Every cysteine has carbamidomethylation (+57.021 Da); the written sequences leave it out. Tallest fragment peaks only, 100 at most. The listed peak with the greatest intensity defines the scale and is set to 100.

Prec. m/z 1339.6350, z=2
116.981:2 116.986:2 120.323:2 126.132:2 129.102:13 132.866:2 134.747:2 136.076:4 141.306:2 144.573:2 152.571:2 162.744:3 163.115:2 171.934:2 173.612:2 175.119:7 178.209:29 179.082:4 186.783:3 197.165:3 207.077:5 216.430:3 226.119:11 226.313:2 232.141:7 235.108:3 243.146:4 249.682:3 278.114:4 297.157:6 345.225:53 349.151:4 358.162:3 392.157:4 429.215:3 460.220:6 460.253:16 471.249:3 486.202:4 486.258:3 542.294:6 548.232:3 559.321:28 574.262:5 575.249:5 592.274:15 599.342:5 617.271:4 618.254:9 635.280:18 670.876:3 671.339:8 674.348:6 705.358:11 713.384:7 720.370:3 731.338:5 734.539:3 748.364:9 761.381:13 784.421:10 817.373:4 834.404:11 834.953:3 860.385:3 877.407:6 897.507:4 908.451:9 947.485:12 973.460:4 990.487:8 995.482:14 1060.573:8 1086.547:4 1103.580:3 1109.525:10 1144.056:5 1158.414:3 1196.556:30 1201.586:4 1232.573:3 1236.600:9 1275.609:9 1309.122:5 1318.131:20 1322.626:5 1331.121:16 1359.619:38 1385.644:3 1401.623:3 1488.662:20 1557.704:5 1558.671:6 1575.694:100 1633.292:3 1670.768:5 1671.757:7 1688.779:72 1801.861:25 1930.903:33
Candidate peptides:
1) [+42.0106]-YAN[+0.9840]KDIEIISEYSNSFSDVDIGR (almost certain, 99%)
Modified residues: acetylation on the N-terminus and deamidation on N3; Calculated mass: 2677.2395 Da; Precursor mass error: +5.9 ppm; Observed mass: 2677.255 Da
Ions assigned: immonium Y (136.076), y1 (175.119), y2 (232.141), SF internal (235.108), y3 (345.225), NSF internal (349.151), DIE internal (358.162), y4 (460.253), DIEI internal (471.249), KDIE internal (486.258), y5-NH3 (542.294), y5 (559.321), y6 (674.348), y7 (761.381), y8 (908.451), b8-NH3 (973.460), b8 (990.487), y9 (995.482), b9-NH3 (1086.547), y10 (1109.525), y20++ (1144.056), y11 (1196.556), y21++ (1201.586), p-NH3++ (1331.121), y12 (1359.619), y13 (1488.662), y14-NH3 (1558.671), y14 (1575.694), y15-H2O (1670.768), y15-NH3 (1671.757), y15 (1688.779), y16 (1801.861), y17 (1930.903)

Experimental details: Sample source (organism): Borreliella burgdorferi. Recorded for this sample: run type: fraction series; strain: B31-5A4; extract: total proteome, high pH reversed-phase fractionation; fraction: fraction 14.